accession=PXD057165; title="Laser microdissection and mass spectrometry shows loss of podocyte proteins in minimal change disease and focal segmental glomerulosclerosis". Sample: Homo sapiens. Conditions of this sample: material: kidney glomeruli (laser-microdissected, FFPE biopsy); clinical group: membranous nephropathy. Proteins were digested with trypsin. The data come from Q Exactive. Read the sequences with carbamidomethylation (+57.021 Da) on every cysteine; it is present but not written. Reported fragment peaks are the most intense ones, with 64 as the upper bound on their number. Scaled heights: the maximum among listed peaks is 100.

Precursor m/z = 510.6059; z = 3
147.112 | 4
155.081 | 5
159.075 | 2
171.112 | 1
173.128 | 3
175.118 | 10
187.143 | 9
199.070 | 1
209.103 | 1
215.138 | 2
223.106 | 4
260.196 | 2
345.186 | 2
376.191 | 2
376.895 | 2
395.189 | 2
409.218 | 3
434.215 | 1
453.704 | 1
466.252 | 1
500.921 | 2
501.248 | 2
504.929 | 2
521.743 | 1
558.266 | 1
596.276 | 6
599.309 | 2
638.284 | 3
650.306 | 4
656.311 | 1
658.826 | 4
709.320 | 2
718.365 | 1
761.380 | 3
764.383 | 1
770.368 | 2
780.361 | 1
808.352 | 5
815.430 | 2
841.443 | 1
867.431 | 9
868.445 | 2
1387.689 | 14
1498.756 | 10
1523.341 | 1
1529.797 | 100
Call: K[Methyl]AQQELEEQTRR (confidence 40%)
Precursor neutral mass: 1528.796 Da
What each peak is: 175.12 (y(1)+), 345.19 (y(5)++), 466.25 (y(7)++), 504.93 (parent-NH3+++), 599.31 (b(5)+), 650.31 (y(10)-NH3++), 658.83 (y(10)++), 841.44 (b(7)+), 1387.69 (y(11)+), 1529.80 (parent+)